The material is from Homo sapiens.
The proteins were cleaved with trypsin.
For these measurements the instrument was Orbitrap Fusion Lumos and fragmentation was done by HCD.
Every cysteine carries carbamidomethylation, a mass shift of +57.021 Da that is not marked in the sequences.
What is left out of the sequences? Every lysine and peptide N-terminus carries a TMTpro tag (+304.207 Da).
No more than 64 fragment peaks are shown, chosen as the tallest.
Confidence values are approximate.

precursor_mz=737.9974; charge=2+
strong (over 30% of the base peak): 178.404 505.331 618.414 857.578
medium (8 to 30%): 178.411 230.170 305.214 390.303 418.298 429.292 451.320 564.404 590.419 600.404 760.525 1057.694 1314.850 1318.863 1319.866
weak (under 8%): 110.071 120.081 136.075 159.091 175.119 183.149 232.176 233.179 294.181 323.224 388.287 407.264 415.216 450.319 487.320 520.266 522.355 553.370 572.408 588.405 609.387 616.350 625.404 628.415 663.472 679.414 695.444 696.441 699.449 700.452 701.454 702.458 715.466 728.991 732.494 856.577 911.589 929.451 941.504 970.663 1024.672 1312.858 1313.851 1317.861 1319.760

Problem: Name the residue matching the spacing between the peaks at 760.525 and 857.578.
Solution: The gap comes to 97.053. The residue that fits is proline (P), residue mass 97.053.

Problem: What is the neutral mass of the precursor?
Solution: First m/z − 1.00728, then × 2: 1473.980 Da.

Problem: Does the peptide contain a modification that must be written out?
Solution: No reportable modification.

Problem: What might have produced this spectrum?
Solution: ISLPPVLK (99%)

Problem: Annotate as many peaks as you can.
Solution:
* 451.320 = y1
* 564.404 = y2
* 663.472 = y3
* 760.525 = y4
* 857.578 = y5
* 429.292 = y5(2+)
* 970.663 = y6
* 1057.694 = y7
* 418.298 = b1
* 505.331 = b2
* 618.414 = b3
* 715.466 = b4
* 911.589 = b6
* 1024.672 = b7
* 487.320 = b2-18
* 600.404 = b3-18
* 390.303 = a1
* 590.419 = a3
* 728.991 = parent-18(2+)
* 294.181 = int PPV
* 407.264 = int LPPV
* 305.214 = whole tag

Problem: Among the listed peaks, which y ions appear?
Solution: y1, y2, y3, y4, y5, y6 and y7.

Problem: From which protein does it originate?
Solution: General transcription factor IIH subunit 3 (GTF2H3, Q13889), residues 291 to 298.

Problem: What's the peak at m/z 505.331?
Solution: What appears at m/z 505.331 is b2, namely the first 2 residues (IS), charge 1+.

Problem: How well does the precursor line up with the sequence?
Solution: The calculated m/z is 737.9963, so the error is +1.5 ppm.